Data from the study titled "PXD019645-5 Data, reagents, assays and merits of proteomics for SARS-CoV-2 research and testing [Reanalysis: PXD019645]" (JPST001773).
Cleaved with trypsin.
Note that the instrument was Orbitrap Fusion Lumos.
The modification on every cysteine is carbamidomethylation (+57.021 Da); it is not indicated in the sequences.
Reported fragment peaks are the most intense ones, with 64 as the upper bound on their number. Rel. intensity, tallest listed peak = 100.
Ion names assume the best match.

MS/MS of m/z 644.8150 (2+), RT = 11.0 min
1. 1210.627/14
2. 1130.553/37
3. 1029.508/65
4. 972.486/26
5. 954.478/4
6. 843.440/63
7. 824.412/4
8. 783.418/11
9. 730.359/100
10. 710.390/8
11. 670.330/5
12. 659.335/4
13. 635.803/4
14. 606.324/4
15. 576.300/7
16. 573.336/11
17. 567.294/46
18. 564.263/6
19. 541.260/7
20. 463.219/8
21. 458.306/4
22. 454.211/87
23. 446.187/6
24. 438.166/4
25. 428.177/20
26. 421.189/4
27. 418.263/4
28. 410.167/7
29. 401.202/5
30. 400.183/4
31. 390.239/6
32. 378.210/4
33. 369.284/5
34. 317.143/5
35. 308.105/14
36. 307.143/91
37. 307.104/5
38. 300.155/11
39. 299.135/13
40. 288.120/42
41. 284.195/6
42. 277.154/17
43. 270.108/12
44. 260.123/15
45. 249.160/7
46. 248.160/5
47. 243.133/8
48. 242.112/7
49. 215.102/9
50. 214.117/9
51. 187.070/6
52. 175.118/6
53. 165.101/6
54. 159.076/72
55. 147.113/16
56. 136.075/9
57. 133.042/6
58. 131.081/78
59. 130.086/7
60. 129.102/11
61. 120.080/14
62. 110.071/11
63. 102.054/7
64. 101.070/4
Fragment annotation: y1 = 147.113 | y2 = 307.143 | y3 = 454.211 | y4 = 567.294 | y5 = 730.359 | y6 = 843.440 | y7 = 972.486 | y8 = 1029.508 | y9 = 1130.553 | b2 = 159.076 | b3 = 260.123 | b4 = 317.143 | b5 = 446.187 | y1-H2O = 129.102 | y1-NH3 = 130.086 | y7-H2O = 954.478 | b3-H2O = 242.112 | b4-H2O = 299.135 | b5-H2O = 428.177 | b6-H2O = 541.260 | a2 = 131.081 | precursor-H2O^2+ = 635.803 | int GE = 187.070 | int EI = 243.133 | int IY-CO = 249.160 | int TGE-H2O = 270.108 | int IY = 277.154 | int TGE = 288.120 | int GEI = 300.155 | int FC = 308.105 | int IYL = 390.239 | int TGEI = 401.202 | int LFC = 421.189 | int GEIY = 463.219 | imm(E) = 102.054 | imm(F) = 120.080 | imm(C(cam)) = 133.042 | imm(Y) = 136.075
Peptide call: SATGEIYLFCK
Conf.: 0.99
Other possibilities: n/a
Modified residues: only the fixed ones
Formula: C58H89N13O18S
Mass error: -1.1 ppm
Bond coverage: 9 of 10
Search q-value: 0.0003
Order not fixed by the main ion series: S1-A2